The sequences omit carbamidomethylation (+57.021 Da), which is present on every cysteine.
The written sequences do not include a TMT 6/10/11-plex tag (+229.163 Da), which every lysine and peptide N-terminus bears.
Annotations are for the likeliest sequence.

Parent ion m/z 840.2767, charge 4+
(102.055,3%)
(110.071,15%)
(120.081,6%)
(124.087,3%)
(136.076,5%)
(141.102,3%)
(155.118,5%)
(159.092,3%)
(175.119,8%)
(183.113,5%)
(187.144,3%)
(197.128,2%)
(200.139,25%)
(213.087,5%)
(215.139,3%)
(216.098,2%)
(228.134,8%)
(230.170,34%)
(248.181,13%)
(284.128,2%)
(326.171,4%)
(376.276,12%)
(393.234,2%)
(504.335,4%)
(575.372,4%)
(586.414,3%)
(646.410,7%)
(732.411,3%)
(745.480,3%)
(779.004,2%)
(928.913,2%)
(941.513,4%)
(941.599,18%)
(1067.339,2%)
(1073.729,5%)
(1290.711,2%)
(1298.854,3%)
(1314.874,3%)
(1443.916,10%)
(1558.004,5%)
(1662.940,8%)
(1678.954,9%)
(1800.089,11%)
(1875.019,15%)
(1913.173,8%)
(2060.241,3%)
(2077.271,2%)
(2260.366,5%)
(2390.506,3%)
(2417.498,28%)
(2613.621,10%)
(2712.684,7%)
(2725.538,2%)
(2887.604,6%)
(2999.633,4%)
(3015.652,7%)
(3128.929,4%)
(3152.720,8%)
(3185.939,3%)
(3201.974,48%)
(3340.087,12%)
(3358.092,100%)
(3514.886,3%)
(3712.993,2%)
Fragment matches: 102.06 immonium E; 120.08 immonium F; 230.17 tag ion; 376.28 y(1); 504.34 y(2); 575.37 y(3); 646.41 y(4); 745.48 y(5); 779.00 b(7)++; 941.60 y(7); 1073.73 b(3); 1298.85 y(8); 1314.87 b(5); 1443.92 b(6); 1800.09 b(9); 1913.17 b(10); 2060.24 b(11); 2417.50 b(12); 2613.62 b(14); 2712.68 b(15); 3358.09 precursor
Assignment: KKELQELNELFKPVVAAQK
Assignment confidence: 99%
Lower-ranked matches: none
Mods: only the fixed ones
Cleavages seen: 13 of 18
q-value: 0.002
Source protein: Zinc finger CCCH domain-containing protein 15 (ZC3H15, Q8WU90)
Protein positions: 75-93
Protein's organism: Homo sapiens
Observed mass: 3357.078 Da

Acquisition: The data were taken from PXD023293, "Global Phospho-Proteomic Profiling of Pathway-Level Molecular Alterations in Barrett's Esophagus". organism=Homo sapiens. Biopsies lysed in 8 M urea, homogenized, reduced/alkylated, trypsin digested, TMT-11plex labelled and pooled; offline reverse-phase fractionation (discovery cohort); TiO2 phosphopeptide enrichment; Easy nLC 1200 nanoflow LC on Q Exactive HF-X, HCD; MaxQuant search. Experimental condition: material: esophageal biopsy; multiplexed: Barrett's esophagus, paired adjacent normal and non-Barrett's control biopsies. Digestion protease: trypsin. Note that the instrument was Q Exactive HF-X. Where isotope peaks gave a fragment's charge, it was converted to its singly charged m/z.